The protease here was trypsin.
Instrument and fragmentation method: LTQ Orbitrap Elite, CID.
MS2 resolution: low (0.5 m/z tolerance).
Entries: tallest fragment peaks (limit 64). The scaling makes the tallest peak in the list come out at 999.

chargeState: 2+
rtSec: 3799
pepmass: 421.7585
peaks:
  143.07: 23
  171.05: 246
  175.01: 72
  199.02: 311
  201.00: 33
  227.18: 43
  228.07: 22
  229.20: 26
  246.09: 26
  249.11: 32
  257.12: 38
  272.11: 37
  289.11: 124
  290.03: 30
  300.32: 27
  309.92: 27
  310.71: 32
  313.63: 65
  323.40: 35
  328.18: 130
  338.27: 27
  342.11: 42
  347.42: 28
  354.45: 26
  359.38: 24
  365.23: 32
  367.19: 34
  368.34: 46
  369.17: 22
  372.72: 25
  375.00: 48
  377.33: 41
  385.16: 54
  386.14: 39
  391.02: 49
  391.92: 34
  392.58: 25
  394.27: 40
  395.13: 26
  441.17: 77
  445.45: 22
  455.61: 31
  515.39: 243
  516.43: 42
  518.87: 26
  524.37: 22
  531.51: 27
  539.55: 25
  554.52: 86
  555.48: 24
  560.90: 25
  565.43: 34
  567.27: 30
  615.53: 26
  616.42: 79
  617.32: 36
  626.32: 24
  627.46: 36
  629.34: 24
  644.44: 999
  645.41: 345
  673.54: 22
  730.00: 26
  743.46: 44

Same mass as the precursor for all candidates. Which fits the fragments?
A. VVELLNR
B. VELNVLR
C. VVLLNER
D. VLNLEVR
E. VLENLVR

Choice A, VVELLNR. The b and y ions that match come to 10 for A, 6 for B, 7 for C, 4 for D and 4 for E.

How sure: 99%
Matched peaks: 175.01 (y1); 289.11 (y2); 515.39 (y4); 644.44 (y5); 743.46 (y6); 199.02 (b2); 328.18 (b3); 441.17 (b4); 554.52 (b5); 626.32 (y5-18); 171.05 (a2); 516.43 (y4 M+1); 555.48 (b5 M+1); 645.41 (y5 M+1)